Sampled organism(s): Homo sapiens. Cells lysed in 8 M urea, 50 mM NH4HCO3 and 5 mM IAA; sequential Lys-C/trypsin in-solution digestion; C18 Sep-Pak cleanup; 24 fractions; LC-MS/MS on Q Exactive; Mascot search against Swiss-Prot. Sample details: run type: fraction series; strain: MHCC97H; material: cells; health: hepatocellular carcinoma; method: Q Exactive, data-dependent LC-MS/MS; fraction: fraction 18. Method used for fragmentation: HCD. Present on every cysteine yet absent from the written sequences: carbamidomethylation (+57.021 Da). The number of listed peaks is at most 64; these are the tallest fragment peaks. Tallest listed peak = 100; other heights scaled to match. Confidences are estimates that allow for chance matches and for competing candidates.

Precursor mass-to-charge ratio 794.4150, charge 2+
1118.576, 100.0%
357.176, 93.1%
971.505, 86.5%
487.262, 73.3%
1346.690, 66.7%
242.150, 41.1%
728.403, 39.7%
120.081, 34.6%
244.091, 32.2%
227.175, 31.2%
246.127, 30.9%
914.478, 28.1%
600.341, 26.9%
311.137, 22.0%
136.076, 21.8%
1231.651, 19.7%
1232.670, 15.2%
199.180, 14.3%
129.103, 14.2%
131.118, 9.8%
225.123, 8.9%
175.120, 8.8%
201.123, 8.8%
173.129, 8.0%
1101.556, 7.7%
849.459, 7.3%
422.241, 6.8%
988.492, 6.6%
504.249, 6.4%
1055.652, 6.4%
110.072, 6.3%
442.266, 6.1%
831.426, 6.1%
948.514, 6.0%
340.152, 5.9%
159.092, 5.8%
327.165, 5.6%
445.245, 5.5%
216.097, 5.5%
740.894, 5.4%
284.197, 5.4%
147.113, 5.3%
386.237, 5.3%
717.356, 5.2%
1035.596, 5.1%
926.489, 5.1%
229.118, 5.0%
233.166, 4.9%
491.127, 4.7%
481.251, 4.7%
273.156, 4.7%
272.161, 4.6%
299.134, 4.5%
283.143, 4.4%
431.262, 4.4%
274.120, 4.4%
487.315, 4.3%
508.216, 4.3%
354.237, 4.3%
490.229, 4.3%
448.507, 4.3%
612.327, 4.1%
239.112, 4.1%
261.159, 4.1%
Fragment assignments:
mz,ion
120.081,imm F
159.092,imm W
175.120,y1
201.123,internal DI-CO
216.097,internal NT
225.123,b2-NH3
229.118,internal DI
233.166,internal IF-CO
242.150,b2
244.091,internal QD
261.159,internal IF
340.152,b3-NH3
357.176,b3
487.262,y4
600.341,y5
728.403,y6
914.478,y7
971.505,y8
988.492,b8
1101.556,b9
1118.576,y9
1231.651,y10
1346.690,y11
Plausible peptides:
1) IQDIFGWQLPNTR | 99%
Molecular formula: C73H110N20O20
Mass error: -3.2 ppm
Matched intensity: 68%
Bond coverage: 9 of 12